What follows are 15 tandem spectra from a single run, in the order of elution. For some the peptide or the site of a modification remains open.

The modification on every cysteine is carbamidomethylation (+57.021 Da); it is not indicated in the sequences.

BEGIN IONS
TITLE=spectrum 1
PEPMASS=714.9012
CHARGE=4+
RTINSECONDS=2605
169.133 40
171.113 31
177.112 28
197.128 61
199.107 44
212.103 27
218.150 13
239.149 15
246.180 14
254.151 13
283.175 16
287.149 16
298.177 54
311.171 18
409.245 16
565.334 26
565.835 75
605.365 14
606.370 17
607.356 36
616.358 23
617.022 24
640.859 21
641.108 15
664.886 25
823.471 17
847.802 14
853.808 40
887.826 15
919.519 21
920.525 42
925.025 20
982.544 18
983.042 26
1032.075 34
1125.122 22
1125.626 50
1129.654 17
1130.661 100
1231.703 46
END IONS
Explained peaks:
218.15	y2 +AK
925.03	y17 2+
617.02	y17 3+
982.54	y18 2+ +D
1032.08	y19 2+ +V
1125.12	y21 2+ +SV
853.81	y24 3+ +PNV
197.13	b2 +VP
298.18	b3 +T
169.13	a2
311.17	PNV internal
983.04	y18 2+ isotope
1125.63	y21 2+ isotope
Proposed peptide: VPTPNVSVVDLTVRLGKGASYDEIKAK
Confidence: very likely

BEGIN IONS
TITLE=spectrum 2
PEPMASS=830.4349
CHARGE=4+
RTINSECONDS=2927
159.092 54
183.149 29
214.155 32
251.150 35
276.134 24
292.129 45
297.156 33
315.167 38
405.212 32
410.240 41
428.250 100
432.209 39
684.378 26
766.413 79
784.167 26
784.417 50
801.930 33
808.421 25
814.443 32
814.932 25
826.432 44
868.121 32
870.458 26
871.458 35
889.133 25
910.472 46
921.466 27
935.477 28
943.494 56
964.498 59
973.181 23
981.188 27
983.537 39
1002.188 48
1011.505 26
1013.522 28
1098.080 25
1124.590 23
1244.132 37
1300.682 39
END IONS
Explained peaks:
1098.08	y19 2+
1244.13	y21 2+ +YE
1300.68	y22 2+ +I
964.50	y24 3+ +YQ
1002.19	y25 3+ +I
315.17	b3 +DAK
428.25	b4 +I
297.16	b3-H2O
410.24	b4-H2O
814.44	b7-H2O
405.21	IYQ internal
Proposed peptide: DAKIYQIYEGTSQIQRLIISRNM[Oxidation]YEAAK
Confidence: toss-up

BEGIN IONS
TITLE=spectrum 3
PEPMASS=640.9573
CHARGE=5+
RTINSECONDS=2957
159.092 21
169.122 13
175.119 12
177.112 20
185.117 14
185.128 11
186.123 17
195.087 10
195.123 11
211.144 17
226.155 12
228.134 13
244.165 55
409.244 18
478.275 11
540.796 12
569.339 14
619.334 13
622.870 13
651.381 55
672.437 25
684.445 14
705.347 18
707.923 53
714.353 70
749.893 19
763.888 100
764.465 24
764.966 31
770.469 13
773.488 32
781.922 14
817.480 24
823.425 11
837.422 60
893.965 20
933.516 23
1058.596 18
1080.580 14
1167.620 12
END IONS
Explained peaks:
244.17	y2 +PK
817.48	y7
409.24	y7 2+
622.87	y11 2+
651.38	y12 2+ +G
707.92	y13 2+ +I
764.47	y14 2+ +I
714.35	b13 2+
763.89	b14 2+ +V
837.42	b15 2+ +F
893.97	b16 2+ +I
226.16	y2-H2O
705.35	b13-H2O 2+
186.12	GK internal
195.09	GH internal
211.14	LP internal
764.97	y14 2+ isotope
Proposed peptide: DSQGHVFATRLTNVFIIGKGNKPYISLPK
Confidence: very likely

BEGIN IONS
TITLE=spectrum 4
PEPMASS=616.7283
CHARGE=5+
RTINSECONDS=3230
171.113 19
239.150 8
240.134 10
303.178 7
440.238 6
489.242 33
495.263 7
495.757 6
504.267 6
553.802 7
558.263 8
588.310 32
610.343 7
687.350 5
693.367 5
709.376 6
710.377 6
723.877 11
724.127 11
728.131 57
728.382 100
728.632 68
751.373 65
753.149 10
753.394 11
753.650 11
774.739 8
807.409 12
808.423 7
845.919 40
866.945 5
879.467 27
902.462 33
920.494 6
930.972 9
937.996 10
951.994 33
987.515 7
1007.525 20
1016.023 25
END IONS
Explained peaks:
303.18	y3 +GAR
489.24	y5 +GE
588.31	y6 +V
751.37	y7 +Y
879.47	y8 +K
440.24	y8 2+
1007.53	y9 +Q
504.27	y9 2+
553.80	y10 2+ +V
610.34	y11 2+ +L
171.11	b2 +AV
930.97	b17 2+
987.52	b18 2+ +L
495.76	y9-NH3 2+
709.38	y13-H2O 2+
495.26	b5-NH3
Proposed peptide: AVANRTDACFIRVIGSELVQKYVGEGAR
Confidence: very likely

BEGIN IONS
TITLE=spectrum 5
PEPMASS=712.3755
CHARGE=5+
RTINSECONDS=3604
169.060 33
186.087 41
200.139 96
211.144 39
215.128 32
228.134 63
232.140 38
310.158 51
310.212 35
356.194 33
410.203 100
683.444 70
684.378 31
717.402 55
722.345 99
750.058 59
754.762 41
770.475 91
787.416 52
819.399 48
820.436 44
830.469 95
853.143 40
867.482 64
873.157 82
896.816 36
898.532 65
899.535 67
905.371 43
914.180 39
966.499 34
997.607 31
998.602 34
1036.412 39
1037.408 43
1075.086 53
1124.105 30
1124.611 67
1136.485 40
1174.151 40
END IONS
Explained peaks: no assignments
Proposed peptide: no confident match

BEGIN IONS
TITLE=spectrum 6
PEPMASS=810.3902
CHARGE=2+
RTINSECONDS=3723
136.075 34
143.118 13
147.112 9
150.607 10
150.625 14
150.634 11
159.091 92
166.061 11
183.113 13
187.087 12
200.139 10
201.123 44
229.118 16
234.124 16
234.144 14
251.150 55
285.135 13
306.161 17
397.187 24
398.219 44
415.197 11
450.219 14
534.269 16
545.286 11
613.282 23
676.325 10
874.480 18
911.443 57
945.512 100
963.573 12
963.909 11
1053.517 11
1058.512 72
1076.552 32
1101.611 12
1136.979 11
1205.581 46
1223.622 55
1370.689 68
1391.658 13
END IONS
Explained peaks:
147.11	y1 +K
234.14	y2 +S
450.22	y4 +TD
613.28	y5 +Y
911.44	y8 +GLQ
1058.51	y9 +F
1205.58	y10 +F
1391.66	y11 +W
229.12	b2 +EV
415.20	b3 +W
397.19	b3-H2O
201.12	a2
136.08	Imm-Y
159.09	Imm-W
Proposed peptide: EVWFFGLQYTDSK
Confidence: near certain

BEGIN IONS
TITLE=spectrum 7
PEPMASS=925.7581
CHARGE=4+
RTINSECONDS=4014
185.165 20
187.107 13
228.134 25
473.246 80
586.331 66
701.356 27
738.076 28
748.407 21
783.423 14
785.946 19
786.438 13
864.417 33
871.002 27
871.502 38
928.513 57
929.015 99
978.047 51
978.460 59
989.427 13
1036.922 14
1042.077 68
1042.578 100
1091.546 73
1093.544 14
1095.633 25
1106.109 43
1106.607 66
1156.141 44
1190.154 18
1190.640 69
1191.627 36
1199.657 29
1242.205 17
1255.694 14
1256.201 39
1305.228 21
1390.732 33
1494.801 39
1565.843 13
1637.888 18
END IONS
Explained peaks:
473.25	y4
586.33	y5 +L
701.36	y6 +D
864.42	y7 +Y
978.46	y8 +N
1091.55	y9 +I
1390.73	y12 +SLV
785.95	b15 2+
871.00	b17 2+ +GI
928.51	b18 2+ +D
978.05	b19 2+ +V
1042.08	b20 2+ +Q
1106.11	b21 2+ +Q
1255.69	b24 2+ +VSL
1305.23	b25 2+ +V
1190.15	b23-H2O 2+
187.11	VS internal
228.13	VQ internal
871.50	b17 2+ isotope
929.02	b18 2+ isotope
1042.58	b20 2+ isotope
1106.61	b21 2+ isotope
1256.20	b24 2+ isotope
Proposed peptide: SGSSRVLITTDLLARGIDVQQVSLVINYDLPSNR
Confidence: very likely

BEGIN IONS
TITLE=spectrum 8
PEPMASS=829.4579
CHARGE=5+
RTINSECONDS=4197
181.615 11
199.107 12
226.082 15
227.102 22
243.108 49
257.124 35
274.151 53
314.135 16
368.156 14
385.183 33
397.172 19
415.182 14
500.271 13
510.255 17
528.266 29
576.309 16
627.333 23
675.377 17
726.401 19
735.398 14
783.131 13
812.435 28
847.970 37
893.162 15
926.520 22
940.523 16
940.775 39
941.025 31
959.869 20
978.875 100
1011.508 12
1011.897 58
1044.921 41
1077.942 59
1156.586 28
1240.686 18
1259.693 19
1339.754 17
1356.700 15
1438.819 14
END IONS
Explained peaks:
576.31	y5
675.38	y6 +V
812.44	y7 +H
1156.59	y10 +CAL
1356.70	y12 +TV
735.40	y13 2+ +L
847.97	y15 2+ +PK
893.16	y24 3+
959.87	y26 3+ +TV
978.88	y27 3+ +G
1011.90	y28 3+ +V
1044.92	y29 3+ +V
1077.94	y30 3+ +V
257.12	b3 +AAN
385.18	b4 +Q
1011.51	b10
368.16	b4-NH3
199.11	PE-CO internal
227.10	PE internal
243.11	NQ internal
314.14	PES internal
415.18	PEST internal
528.27	PESTI internal
627.33	PESTIV internal
Proposed peptide: AANQPESTIVVVGTVTDDARLLVVPKLTVCALHVTQTAR
Confidence: very likely

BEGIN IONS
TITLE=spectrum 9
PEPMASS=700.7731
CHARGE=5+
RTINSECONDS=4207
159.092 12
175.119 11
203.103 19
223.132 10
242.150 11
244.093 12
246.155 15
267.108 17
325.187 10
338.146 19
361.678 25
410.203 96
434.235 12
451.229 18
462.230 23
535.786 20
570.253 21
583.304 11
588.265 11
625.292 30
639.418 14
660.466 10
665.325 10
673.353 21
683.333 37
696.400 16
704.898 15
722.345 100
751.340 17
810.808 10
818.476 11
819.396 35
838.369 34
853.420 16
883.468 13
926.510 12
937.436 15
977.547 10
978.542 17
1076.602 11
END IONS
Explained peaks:
175.12	y1 +R
246.16	y2 +A
462.23	y4 +SE
625.29	y5 +Y
722.35	y6 +P
361.68	y6 2+
819.40	y7 +P
410.20	y7 2+
267.11	b2 +EH
338.15	b3 +A
451.23	b4 +L
883.47	b8
704.90	b13 2+
978.54	b9-H2O
242.15	QL internal
Proposed peptide: EHALLAFTLGVKQLIVGVNKMDSSEPPYSEAR
Confidence: very likely

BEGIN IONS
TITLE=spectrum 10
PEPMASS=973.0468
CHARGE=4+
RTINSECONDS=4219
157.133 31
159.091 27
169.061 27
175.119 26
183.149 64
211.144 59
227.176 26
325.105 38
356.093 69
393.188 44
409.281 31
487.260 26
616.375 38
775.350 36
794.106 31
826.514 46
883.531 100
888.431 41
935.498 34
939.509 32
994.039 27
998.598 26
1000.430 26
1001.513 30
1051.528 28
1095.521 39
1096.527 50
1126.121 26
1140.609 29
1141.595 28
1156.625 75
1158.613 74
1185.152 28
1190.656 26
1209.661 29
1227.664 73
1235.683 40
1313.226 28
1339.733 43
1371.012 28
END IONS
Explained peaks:
175.12	y1 +R
616.38	y5
826.51	y7 +PI
883.53	y8 +G
1156.63	y11 +GTD
1227.66	y12 +A
1185.15	y22 2+
1235.68	y36 3+
939.51	b10
1209.66	y12-H2O
157.13	a2
Proposed peptide: ALPGLGTTIDAILINGKLREGQTMVVAGTDGPIVTQIR
Confidence: toss-up

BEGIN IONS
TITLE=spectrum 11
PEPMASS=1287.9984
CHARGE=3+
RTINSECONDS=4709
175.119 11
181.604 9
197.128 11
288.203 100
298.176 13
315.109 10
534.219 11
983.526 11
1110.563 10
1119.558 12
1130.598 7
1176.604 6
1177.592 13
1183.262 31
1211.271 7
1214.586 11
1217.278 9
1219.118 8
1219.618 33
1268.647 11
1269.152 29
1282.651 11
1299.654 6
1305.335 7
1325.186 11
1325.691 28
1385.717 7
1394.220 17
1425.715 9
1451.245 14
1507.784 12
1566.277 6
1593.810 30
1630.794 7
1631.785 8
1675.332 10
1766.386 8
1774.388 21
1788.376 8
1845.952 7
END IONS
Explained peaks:
175.12	y1 +R
288.20	y2 +L
983.53	y9
1130.60	y10 +F
1219.12	y22 2+
1268.65	y23 2+ +V
1325.19	y24 2+ +L
1425.72	b13
1110.56	y20-NH3 2+
197.13	b2-H2O
298.18	b3-H2O
534.22	PTYGD internal
1269.15	y23 2+ isotope
1325.69	y24 2+ isotope
Proposed peptide: LTTPTYGDLNHLVSLTMSGVTTCLRFPGQLNADLR
Confidence: toss-up

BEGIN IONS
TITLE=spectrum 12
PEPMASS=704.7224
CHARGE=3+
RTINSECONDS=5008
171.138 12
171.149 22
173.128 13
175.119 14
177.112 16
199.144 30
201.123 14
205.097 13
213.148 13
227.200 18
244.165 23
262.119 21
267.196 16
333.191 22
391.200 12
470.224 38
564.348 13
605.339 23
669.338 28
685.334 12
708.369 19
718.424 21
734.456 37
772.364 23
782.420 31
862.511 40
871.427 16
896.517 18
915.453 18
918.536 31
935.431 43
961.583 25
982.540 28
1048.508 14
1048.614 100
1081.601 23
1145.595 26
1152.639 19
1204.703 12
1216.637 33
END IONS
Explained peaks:
175.12	y1 +R
669.34	y5
782.42	y6 +L
982.54	y8 +SL
1145.60	y9 +Y
1216.64	y10 +A
199.14	b2 +VV
896.52	b10
605.34	y5-CH4SO
718.42	y6-CH4SO
918.54	y8-CH4SO
1081.60	y9-CH4SO
1152.64	y10-CH4SO
171.15	a2
Proposed peptide: VVVTGAAGQIAYSLLYM[Oxidation]IAR
Confidence: very likely
Probable second peptide in the scan: GFGVSVQGIIIYR (2+, m/z 704.90): b2 205.10, b3 262.12, y4 564.35, y6 734.46, y7 862.51, y8 961.58, y9 1048.61, y11 1204.70

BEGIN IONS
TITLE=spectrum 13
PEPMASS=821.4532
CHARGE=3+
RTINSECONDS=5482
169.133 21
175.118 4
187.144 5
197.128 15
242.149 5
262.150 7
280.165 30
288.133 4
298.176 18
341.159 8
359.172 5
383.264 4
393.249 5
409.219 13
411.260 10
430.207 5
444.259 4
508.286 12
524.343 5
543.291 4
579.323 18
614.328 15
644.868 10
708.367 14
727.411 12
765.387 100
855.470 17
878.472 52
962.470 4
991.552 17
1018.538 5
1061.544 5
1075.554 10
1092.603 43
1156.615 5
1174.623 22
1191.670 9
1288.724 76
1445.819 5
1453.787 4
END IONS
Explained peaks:
175.12	y1 +R
262.15	y2 +S
409.22	y3 +F
508.29	y4 +V
579.32	y5 +A
708.37	y6 +E
765.39	y7 +G
878.47	y8 +I
991.55	y9 +L
1092.60	y10 +T
1191.67	y11 +V
1288.72	y12 +P
644.87	y12 2+
288.13	b2 +WT
359.17	b3 +A
543.29	b5 +IA
614.33	b6 +A
727.41	b7 +L
855.47	b8 +Q
1018.54	b9 +Y
1075.55	b10 +G
1174.62	b11 +V
341.16	b3-H2O
1156.62	b11-H2O
1453.79	b14-H2O
169.13	VP-CO internal
197.13	VP internal
242.15	LQ internal
280.17	PVT-H2O internal
298.18	PVT internal
411.26	PVTL internal
524.34	PVTLI internal
Proposed peptide: WTAIAALQYGVPVTLIGEAVFSR
Confidence: near certain

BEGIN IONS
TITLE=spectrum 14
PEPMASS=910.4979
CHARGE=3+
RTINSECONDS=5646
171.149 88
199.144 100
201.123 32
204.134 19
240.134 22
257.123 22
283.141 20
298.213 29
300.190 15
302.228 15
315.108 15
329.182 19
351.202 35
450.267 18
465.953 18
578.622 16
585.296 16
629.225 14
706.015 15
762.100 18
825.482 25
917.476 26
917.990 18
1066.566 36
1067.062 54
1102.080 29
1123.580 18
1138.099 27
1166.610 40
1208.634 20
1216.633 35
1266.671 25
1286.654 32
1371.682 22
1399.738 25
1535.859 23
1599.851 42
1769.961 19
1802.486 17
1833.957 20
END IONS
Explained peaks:
204.13	y2 +GK
351.20	y3 +F
450.27	y4 +V
1123.58	y10
1286.65	y11 +Y
1399.74	y12 +L
1599.85	y14 +SL
1833.96	y16 +AY
917.48	y16 2+
1066.57	y19 2+ +GQI
1102.08	y20 2+ +A
1216.63	y23 2+ +TGA
199.14	b2 +VV
298.21	b3 +V
1535.86	y14-CH4SO
1769.96	y16-CH4SO
171.15	a2
201.12	VT internal
257.12	AGQ internal
300.19	VVT internal
329.18	VTGA internal
1067.06	y19 2+ isotope
Proposed peptide: VVVTGAAGQIAYSLLYM[Oxidation]IARGEVFGK
Confidence: very likely

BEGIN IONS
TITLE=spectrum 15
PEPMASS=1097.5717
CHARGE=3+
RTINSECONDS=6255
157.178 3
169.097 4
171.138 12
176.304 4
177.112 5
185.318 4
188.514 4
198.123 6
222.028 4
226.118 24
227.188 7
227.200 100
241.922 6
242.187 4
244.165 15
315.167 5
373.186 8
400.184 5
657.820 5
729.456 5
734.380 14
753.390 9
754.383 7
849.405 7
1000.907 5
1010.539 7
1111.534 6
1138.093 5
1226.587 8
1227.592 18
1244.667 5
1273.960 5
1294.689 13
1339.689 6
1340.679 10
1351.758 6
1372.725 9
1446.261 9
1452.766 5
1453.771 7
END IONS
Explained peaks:
244.17	y2 +PK
734.38	y7
849.41	y8 +D
1111.53	y10 +YV
1138.09	y19 2+
1294.69	y22 2+ +TLV
1372.73	y24 2+ +GV
1446.26	y25 2+ +F
400.18	b4
373.19	PQF internal
Proposed peptide: SSPQFGVTLVTYELLQRLFYVDFGGTQPK
Confidence: very likely

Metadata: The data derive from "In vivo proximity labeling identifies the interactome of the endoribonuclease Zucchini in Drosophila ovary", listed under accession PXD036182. Sampled organism(s): Drosophila melanogaster. TurboID proximity labeling in Drosophila ovaries was used to map the proximal proteome of the piRNA biogenesis endoribonuclease Zucchini (Zuc). Biotinylated peptides from ovaries expressing Zuc-TurboID were compared with a control TurboID construct, here a nuclear export signal (NES) TurboID. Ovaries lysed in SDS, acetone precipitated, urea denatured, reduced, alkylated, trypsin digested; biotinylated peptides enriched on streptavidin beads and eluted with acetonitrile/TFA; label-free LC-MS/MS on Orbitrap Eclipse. Sample conditions: material: ovary; extract: streptavidin-enriched biotinylated peptides. The digesting enzyme was trypsin. Setup: Orbitrap Eclipse, HCD.